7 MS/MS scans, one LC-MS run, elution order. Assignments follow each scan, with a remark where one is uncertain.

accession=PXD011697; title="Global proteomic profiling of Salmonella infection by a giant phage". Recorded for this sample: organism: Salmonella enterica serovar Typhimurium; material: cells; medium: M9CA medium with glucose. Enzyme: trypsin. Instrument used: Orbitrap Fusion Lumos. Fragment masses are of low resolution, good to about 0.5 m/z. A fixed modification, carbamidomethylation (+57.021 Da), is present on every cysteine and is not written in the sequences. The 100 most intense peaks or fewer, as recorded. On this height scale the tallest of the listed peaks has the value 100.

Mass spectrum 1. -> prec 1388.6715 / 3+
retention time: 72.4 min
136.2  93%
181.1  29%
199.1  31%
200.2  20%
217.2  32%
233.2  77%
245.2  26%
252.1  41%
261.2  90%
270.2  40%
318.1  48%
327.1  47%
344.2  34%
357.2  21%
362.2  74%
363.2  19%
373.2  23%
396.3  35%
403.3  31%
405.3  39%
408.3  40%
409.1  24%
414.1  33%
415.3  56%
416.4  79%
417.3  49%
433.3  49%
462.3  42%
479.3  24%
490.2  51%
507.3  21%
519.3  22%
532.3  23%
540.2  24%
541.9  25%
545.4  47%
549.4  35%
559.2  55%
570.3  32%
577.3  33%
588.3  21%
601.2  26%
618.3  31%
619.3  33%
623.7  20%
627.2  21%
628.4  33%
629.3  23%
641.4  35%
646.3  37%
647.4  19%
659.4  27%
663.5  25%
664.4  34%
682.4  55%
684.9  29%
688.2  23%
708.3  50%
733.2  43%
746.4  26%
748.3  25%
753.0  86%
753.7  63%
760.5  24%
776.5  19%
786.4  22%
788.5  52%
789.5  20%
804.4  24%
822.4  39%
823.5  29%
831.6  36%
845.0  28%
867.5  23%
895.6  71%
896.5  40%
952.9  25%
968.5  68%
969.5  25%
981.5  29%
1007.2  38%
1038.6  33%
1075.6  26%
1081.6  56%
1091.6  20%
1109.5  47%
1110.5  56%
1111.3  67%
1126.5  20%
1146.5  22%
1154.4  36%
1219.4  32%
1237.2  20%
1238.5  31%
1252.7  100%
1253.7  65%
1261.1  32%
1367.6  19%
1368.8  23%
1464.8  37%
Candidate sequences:
1. YPTAGSSSASEAQPFYVNSPYGITLAHN(deam)GNLTNAHELRK, medium
2. YPTAGSSSASEAQPFYVNSPYGITLAHNGN(deam)LTNAHELRK, very low
The site of the modification is ambiguous.
Neutral mass: 4162.993 Da
Interpreted peaks, assuming the first: 416.4: y3, 545.4: y4, 682.4: y5, 867.5: y7, 968.5: y8, 1081.6: y9, 1252.7: y11, 1367.6: y12, 845.0: y15^2, 1110.5: y20^2, 1154.4: y21^2, 1261.1: y23^2, 261.2: b2, 362.2: b3, 433.3: b4, 490.2: b5, 577.3: b6, 664.4: b7, 822.4: b9, 1038.6: b11, 1109.5: b12, 1238.5: b24^2, 344.2: b3-H2O, 559.2: b6-H2O, 646.3: b7-H2O, 804.4: b9-H2O, 1091.6: b12-H2O, 233.2: a2, 136.2: imm(Y), 363.2: b3 13C, 647.4: b7-H2O 13C, 969.5: y8 13C, 1253.7: y11 13C

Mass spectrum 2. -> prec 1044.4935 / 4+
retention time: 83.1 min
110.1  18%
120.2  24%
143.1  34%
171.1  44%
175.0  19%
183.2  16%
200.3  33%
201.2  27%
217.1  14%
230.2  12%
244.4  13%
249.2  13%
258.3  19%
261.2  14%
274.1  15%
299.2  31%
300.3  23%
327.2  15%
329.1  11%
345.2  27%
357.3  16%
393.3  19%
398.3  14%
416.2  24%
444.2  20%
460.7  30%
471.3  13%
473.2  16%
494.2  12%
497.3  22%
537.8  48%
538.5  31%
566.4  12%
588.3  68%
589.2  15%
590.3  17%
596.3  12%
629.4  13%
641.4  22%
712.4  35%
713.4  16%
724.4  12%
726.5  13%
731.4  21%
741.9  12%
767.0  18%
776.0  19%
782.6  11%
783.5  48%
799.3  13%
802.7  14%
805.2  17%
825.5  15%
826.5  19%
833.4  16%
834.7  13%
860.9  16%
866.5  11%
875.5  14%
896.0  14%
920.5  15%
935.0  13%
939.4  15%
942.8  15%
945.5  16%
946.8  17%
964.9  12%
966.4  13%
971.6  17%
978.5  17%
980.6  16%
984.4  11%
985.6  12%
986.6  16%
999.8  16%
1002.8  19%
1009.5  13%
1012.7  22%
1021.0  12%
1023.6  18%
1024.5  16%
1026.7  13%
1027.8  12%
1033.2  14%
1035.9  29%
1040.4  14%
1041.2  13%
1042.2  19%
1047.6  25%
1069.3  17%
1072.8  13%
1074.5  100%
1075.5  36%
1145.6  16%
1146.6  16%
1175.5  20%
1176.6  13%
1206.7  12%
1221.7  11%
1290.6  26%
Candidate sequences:
1. VASGEAGGITQHIGAYHVETEN(deam)GMITFLDTPGHAAFTSMR, fairly high
Intensity explained: 38%
Bonds covered: 15 of 39
Neutral mass: 4173.945 Da
Interpreted peaks: 175.0: y1, 393.3: y3, 494.2: y4, 641.4: y5, 712.4: y6, 783.5: y7, 920.5: y8, 1074.5: y10, 537.8: y10^2, 1175.5: y11, 588.3: y11^2, 1290.6: y12, 776.0: y14^2, 171.1: b2, 444.2: b5, 971.6: b11, 1221.7: b13, 143.1: a2, 230.2: a3, 416.2: a5, 258.3: b3 or b6^2, 110.1: imm(H), 120.2: imm(F), 713.4: y6 13C, 1075.5: y10 13C, 1176.6: y11 13C

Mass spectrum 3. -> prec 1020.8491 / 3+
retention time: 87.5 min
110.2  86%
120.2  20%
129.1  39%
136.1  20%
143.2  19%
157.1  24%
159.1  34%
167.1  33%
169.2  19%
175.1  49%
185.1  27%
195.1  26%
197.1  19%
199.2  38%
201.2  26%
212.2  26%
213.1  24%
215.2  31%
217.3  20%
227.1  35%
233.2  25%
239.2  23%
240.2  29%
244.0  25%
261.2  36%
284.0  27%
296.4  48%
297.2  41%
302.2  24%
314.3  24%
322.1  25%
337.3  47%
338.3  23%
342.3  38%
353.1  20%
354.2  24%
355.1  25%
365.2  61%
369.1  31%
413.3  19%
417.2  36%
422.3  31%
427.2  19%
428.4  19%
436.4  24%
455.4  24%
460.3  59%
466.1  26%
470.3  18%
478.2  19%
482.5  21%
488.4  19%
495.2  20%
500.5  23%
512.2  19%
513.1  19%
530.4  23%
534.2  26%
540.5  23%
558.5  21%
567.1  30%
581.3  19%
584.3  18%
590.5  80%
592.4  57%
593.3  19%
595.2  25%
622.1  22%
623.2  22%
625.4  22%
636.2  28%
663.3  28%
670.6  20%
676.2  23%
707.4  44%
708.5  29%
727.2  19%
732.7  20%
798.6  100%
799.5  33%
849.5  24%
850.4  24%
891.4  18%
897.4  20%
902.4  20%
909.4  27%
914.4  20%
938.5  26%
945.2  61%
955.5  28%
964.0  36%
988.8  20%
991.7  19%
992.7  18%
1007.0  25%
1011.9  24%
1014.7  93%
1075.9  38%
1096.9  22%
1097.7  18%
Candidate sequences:
1. GLGHTGGTLDKLEAIPGFDIFPDDNRFR as its M+2 isotope, low
2. GLGHTGGTLDKLEAIPGFDIFPDDN(deam)RFR as its M+1 isotope, very low
Deamidation and a 13C precursor both add about 1 Da.
Neutral mass: 3059.525 Da (M+2 peak)
Interpreted peaks, assuming the first: 175.1: y1, 322.1: y2, 478.2: y3, 592.4: y4, 707.4: y5, 590.5: y9^2, 798.6: y13^2, 1075.9: y18^2, 365.2: b4, 466.1: b5, 909.4: b10, 455.4: b10^2, 676.2: b14^2, 732.7: b15^2, 157.1: y1-H2O, 902.4: y7-NH3, 663.3: b8-H2O, 891.4: b10-H2O, 143.2: a2, 460.3: y3-H2O or y7^2, 110.2: imm(H), 120.2: imm(F), 593.3: y4 13C

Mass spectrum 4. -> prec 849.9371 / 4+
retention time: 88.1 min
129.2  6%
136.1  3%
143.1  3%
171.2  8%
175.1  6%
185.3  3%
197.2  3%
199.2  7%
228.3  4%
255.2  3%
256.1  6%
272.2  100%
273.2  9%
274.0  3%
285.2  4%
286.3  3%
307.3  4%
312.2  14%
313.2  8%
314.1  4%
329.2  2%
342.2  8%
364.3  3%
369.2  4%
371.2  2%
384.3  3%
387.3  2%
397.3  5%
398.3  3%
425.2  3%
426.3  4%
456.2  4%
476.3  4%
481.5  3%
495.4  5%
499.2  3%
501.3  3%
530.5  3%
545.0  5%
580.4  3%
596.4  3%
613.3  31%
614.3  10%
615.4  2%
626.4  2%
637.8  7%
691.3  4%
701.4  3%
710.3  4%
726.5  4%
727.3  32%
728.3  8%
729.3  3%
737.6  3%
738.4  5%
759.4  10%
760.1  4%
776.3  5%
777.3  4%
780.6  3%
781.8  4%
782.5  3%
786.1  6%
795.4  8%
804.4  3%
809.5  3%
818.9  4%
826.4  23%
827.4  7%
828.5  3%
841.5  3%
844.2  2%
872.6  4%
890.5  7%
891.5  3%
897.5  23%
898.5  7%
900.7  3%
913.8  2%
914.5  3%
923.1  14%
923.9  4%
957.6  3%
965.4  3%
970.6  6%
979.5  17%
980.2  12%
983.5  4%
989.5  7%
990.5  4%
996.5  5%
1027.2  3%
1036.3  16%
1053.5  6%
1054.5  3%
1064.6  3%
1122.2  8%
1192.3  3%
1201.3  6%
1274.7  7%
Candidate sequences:
1. (+26)-TADGKDYLVVATTRPETLLGDTGVAVNPEDPR, low
2. (+26)-TADGKDYLVVATTRPETILGDTGVAVNPEDPR, low
Leucine and isoleucine cannot be told apart here.
Neutral mass: 3395.719 Da
Interpreted peaks, assuming the first: 175.1: y1, 272.2: y2, 613.3: y5, 727.3: y6, 826.4: y7, 897.5: y8, 996.5: y9, 1053.5: y10, 199.2: b2, 371.2: b4, 890.5: b8, 989.5: b9, 923.1: b17^2, 1036.3: b19^2, 1064.6: b20^2, 1122.2: b21^2, 369.2: y3-H2O, 759.4: b14^2 or b7-H2O, 795.4: b23-H2O^3 or b23-NH3^3, 979.5: b18^2 or y9-NH3, 136.1: imm(Y), 728.3: y6 13C, 891.5: b8 13C, 898.5: y8 13C, 990.5: b9 13C, 1054.5: y10 13C

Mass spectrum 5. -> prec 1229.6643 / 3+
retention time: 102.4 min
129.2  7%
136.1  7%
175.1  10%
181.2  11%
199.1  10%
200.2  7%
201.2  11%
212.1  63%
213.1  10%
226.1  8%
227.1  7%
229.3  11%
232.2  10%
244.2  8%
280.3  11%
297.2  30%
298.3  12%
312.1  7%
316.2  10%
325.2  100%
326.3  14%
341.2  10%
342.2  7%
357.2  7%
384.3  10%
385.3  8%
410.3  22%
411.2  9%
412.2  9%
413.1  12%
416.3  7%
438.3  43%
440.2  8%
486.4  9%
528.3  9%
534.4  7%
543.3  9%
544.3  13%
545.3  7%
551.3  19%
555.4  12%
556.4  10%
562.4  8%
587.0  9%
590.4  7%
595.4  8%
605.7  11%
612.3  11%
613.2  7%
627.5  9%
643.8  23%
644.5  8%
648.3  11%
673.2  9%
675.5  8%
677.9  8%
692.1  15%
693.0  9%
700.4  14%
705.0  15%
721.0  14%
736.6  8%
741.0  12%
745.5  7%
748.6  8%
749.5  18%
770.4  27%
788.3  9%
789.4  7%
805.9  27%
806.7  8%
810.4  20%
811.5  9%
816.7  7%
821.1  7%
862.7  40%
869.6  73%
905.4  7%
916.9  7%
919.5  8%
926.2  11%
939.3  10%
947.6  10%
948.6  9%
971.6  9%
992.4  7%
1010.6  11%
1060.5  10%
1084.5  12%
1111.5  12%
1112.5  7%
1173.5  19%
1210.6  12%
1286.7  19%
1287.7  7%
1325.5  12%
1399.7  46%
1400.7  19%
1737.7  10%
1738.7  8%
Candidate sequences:
1. DISPQAPTHILIIPNILIPTVN(deam)DVTAEHEQALGR, high
Intensity explained: 39%
Bonds covered: 22 of 33
Neutral mass: 3685.971 Da
Interpreted peaks: 175.1: y1, 232.2: y2, 416.3: y4, 544.3: y5, 673.2: y6, 1010.6: y9, 1111.5: y10, 1210.6: y11, 1325.5: y12, 721.0: y13^2, 770.4: y14^2, 821.1: y15^2, 1737.7: y16, 869.6: y16^2, 926.2: y17^2, 316.2: b3, 413.1: b4, 612.3: b6, 1060.5: b10, 1286.7: b12, 643.8: b12^2, 1399.7: b13, 700.4: b13^2, 805.9: b15^2, 862.7: b16^2, 992.4: y9-H2O, 916.9: y17-H2O^2, 810.4: y7 or b8, 919.5: b17^2 or a9, 1112.5: y10 13C, 1287.7: b12 13C, 1400.7: b13 13C, 1738.7: y16 13C

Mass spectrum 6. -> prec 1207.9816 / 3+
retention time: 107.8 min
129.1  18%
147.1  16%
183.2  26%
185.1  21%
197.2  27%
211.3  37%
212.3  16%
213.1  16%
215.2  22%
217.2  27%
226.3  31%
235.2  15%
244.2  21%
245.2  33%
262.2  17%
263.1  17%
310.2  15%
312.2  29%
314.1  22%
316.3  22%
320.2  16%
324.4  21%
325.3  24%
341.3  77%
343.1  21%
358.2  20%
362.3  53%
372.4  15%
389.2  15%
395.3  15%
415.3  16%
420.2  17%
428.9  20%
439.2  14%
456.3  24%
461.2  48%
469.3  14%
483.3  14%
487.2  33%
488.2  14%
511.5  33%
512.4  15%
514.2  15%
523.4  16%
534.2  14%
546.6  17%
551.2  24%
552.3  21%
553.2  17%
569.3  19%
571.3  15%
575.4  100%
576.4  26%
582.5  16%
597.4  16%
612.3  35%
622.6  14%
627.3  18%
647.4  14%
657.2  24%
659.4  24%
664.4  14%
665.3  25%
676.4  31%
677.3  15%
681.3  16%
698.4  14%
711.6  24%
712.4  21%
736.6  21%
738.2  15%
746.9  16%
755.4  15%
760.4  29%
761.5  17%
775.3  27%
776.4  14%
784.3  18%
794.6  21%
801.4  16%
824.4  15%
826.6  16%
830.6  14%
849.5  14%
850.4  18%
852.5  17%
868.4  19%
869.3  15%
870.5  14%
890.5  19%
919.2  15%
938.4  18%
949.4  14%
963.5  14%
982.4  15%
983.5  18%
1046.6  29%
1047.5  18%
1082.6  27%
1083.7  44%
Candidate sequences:
1. ITLQNGKLN(deam)VPENPIIPFIEGDGIGVDVTPAM(ox)LK as its M+2 isotope, low
2. ITLQN(deam)GKLNVPENPIIPFIEGDGIGVDVTPAM(ox)LK as its M+2 isotope, very low
Neutral mass: 3620.923 Da (M+2 peak)
Interpreted peaks, assuming the first: 147.1: y1, 575.4: y5, 676.4: y6, 890.5: y8, 1046.6: y10, 215.2: b2, 456.3: b4, 627.3: b6, 755.4: b7, 983.5: b9, 1082.6: b10, 760.4: b14^2, 129.1: y1-H2O, 389.2: y3-H2O, 461.2: y4-NH3, 310.2: b3-H2O, 576.4: y5 13C, 677.3: y6 13C, 1047.5: y10 13C

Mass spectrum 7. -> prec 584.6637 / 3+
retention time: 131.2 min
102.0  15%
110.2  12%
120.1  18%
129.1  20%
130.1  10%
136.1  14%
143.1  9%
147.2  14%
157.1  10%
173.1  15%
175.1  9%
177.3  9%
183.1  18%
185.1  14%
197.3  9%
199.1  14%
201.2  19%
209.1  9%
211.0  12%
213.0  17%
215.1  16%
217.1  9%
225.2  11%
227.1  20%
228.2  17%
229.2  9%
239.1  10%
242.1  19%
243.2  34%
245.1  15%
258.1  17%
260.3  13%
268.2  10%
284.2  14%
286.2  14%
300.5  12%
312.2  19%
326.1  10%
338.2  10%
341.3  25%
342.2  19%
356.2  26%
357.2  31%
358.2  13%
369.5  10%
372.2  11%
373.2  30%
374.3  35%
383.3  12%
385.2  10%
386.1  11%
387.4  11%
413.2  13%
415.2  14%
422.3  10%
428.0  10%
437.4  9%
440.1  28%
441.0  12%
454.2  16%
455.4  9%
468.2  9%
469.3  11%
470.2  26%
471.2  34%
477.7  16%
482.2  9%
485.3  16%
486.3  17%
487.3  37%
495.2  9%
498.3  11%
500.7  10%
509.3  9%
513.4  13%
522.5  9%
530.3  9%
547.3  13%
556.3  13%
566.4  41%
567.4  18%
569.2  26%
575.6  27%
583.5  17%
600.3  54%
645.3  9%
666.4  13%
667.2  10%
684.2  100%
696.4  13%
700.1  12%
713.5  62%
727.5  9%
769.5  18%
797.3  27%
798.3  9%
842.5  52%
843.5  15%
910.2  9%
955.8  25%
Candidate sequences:
1. (+26)-EGVQEDILEILLNLK, fairly high
Intensity explained: 39%
Bonds covered: 13 of 14
Neutral mass: 1750.969 Da
Interpreted peaks: 147.2: y1, 260.3: y2, 374.3: y3, 487.3: y4, 600.3: y5, 713.5: y6, 357.2: y6^2, 842.5: y7, 213.0: b2, 312.2: b3, 440.1: b4, 569.2: b5, 684.2: b6, 797.3: b7, 129.1: y1-H2O, 242.1: y2-H2O, 243.2: y2-NH3, 356.2: y3-H2O, 696.4: y6-NH3, 185.1: a2, 469.3: y4-H2O or y8-H2O^2, 798.3: b7 13C, 843.5: y7 13C